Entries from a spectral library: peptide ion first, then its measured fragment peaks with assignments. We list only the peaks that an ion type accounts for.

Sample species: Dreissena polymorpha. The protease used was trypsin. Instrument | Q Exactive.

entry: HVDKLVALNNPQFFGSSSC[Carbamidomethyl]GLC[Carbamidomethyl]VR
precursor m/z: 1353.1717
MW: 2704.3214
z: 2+
m/z (Th)  abundance ion
-----------------------------
209.140   0.27      a2+
237.135   0.36      b2+
334.151   0.13      b3-H2O+
352.162   0.16      b3+
434.218   0.09      y3+
456.280   0.03      internal-VDKL
480.257   0.19      b4+
565.343   0.04      a5+
575.330   0.47      b5-H2O+
593.338   0.26      b5+
604.322   0.09      y5+
664.412   0.08      a6+
692.411   0.53      b6+
745.428   0.03      b7-H2O+
763.447   0.37      b7+
876.531   0.36      b8+
938.416   0.09      y8+
990.576   0.17      b9+
1025.453  0.07      y9+
1082.472  0.36      y10+
1087.598  0.11      b10-NH3+
1104.619  0.39      b10+
1229.542  0.27      y11+
1235.114  0.03      y22++
1312.714  0.03      b12-NH3+
1329.713  0.04      b12+
1344.161  0.04      prec-H2O++
1344.667  0.23      prec-NH3++
1376.608  0.19      y12+
1476.789  0.07      b13+
1584.692  0.04      y14-NH3+
1601.724  1.00      y14+
1623.863  0.04      b14+
1698.752  0.03      y15-NH3+
1715.767  0.32      y15+
1829.817  0.52      y16+
1942.891  0.32      y17+
1996.887  0.03      y18-NH3+
2013.926  0.53      y18+
2112.992  0.30      y19+
//
Certainty: 99%

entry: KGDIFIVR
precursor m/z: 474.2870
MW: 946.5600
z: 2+
m/z (Th)  abundance ion
-----------------------------
72.081    0.23      immonium V
84.081    1.00      immonium K-NH3
86.097    0.62      immonium L/I
101.107   0.06      a1+
112.087   0.06      immonium R-NH3
120.081   0.41      immonium F
158.092   0.05      y1-NH3+
169.097   0.03      b2-NH3+
175.119   0.40      y1+
186.123   0.03      b2+
257.161   0.03      y2-NH3+
274.185   0.03      y2+
284.123   0.03      b3-NH3+
301.150   0.03      b3+
387.271   0.03      y3+
465.775   0.11      prec-NH3++
534.339   0.16      y4+
647.421   0.21      y5+
762.453   0.13      y6+
819.470   0.34      y7+
//
Certainty: 99%